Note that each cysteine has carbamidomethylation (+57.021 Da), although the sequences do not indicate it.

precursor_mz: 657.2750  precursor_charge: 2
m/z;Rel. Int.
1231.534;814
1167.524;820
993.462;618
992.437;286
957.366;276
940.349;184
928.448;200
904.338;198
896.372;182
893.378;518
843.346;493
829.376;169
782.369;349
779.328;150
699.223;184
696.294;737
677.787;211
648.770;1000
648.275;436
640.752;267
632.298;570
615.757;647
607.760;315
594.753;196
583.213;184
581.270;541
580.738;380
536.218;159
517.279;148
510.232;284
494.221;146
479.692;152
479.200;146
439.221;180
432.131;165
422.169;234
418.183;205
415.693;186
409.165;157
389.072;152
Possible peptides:
1) QEVNM(ox)DAM(ox)STR, 99%
PTMs: oxidation on M5 and oxidation on M8
Precursor error: -2.5 ppm
Intensity explained: 44%
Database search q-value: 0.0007
Precursor neutral mass: 1312.535 Da
Stretches of unproven order: Q1-V3, M8-R11
What each peak is:
422.169	y7²⁺
479.200	y8²⁺
510.232	y4
581.270	y5
632.298	y6-CH4SO
648.275	p-H2O²⁺
648.770	p-NH3²⁺
696.294	y6
779.328	y7-CH4SO
843.346	y7
893.378	y8-CH4SO
940.349	y8-NH3
957.366	y8
992.437	y9-CH4SO

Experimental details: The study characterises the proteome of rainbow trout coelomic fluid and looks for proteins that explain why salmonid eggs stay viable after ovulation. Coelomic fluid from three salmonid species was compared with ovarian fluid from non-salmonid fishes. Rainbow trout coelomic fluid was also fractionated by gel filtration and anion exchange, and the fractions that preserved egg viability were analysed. Cleavage enzyme: trypsin. Source instrument: timsTOF Pro.